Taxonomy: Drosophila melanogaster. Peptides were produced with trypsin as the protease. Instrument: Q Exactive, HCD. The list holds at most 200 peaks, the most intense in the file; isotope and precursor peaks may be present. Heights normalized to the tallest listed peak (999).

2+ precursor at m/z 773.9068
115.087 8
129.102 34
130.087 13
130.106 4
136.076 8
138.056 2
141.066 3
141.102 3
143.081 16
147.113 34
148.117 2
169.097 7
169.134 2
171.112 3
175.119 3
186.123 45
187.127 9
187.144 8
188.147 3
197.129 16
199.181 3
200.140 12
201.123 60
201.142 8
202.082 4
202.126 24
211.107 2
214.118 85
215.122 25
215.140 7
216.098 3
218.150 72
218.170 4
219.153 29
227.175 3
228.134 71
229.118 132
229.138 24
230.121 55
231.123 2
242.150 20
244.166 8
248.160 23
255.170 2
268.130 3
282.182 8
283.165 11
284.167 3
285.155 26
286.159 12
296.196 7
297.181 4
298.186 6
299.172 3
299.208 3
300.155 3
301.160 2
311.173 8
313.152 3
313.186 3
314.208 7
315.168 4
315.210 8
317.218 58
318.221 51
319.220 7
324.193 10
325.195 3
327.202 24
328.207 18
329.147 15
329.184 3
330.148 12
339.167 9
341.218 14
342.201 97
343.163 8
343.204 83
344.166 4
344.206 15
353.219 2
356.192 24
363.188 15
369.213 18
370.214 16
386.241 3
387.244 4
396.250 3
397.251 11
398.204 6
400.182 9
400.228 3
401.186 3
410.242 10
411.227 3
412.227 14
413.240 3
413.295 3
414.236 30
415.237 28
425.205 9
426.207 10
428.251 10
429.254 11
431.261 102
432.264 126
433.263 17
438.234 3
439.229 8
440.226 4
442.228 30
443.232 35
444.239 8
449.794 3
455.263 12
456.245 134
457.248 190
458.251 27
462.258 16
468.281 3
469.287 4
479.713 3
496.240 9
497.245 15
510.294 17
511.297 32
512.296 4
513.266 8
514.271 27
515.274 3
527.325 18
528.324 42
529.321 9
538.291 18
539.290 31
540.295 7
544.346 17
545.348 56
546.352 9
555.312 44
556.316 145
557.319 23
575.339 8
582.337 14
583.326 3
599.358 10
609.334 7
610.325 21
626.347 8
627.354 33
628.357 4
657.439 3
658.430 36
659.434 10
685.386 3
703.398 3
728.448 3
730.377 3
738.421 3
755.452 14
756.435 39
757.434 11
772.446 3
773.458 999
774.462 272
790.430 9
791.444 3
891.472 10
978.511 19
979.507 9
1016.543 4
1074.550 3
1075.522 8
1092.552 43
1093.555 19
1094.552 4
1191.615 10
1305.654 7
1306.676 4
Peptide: AAVNVNSTSQIVDTK
Match confidence: good, 90%
PTMs: none
Elemental formula: C64H111N19O25
Monoisotopic mass: 1545.7999 Da
Precursor mass error: -0.5 ppm
Matched intensity: 8%
Source protein: UpSET, isoform A (upSET, Q9VUB5)
Identified fragments: 1092.552 = y(10); 129.102 = y(1)-H2O; 147.113 = y(1); 356.192 = b(4); 248.160 = y(2); 242.150 = b(3); 1093.555 = y(10) isotope; 978.511 = y(9); 462.258 = y(4); 143.081 = b(2); 363.188 = y(3); 130.087 = y(1)-NH3; 455.263 = b(5); 1191.615 = y(11); 891.472 = y(8); 790.430 = y(7); 979.507 = y(9) isotope; 339.167 = b(4)-NH3; 575.339 = y(5); 1075.522 = y(10)-NH3; 115.087 = a(2); 1305.654 = y(12); 130.106 = y(1)-H2O isotope; 1094.552 = y(10) 2nd isotope; 685.386 = y(6)-H2O; 438.234 = b(5)-NH3; 1074.550 = y(10)-H2O; 703.398 = y(6); 148.117 = y(1) isotope